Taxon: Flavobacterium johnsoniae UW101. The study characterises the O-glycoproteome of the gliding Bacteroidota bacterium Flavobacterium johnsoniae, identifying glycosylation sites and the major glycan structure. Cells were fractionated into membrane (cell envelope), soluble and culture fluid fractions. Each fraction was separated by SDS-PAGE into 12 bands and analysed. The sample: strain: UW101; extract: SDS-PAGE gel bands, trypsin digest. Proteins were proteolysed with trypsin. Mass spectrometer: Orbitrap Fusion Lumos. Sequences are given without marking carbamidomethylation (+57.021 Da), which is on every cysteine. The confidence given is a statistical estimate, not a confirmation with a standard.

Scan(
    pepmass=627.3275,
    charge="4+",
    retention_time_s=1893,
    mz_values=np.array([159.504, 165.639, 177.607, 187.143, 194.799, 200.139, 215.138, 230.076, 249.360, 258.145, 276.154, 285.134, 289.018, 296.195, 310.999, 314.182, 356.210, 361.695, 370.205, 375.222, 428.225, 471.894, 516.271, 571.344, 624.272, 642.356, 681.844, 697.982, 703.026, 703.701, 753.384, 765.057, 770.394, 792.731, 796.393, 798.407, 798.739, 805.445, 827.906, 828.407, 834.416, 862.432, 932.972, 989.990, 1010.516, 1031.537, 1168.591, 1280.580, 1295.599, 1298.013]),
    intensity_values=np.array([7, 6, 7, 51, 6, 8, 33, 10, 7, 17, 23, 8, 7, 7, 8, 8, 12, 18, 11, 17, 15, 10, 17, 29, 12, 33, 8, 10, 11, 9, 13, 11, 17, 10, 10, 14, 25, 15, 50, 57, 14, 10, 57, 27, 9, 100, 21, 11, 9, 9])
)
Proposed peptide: ITNAKNPLDNSAVHPEAYPVVEK (prob. 99%)
Modified residues: none; Elemental formula: C111H176N30O36; Organism: Flavobacterium johnsoniae; Measured neutral mass: 2505.281 Da
Ion assignments:
276.154  y2+
375.222  y3+
571.344  y5+
805.445  y7+
1031.537  y9+
516.271  y9++
770.394  y14++
827.906  y15++
932.972  y17++
989.990  y18++
703.026  y19+++
798.407  y22+++
215.138  b2+
642.356  b6+
370.205  b7++
1168.591  b11+
258.145  y2-H2O+
361.695  b7-NH3++
187.143  a2+
200.139  internal AK
230.076  internal DN
296.195  internal PVV
314.182  internal NAK
428.225  internal NAKN
798.739  y22+++ M+1
828.407  y15++ M+1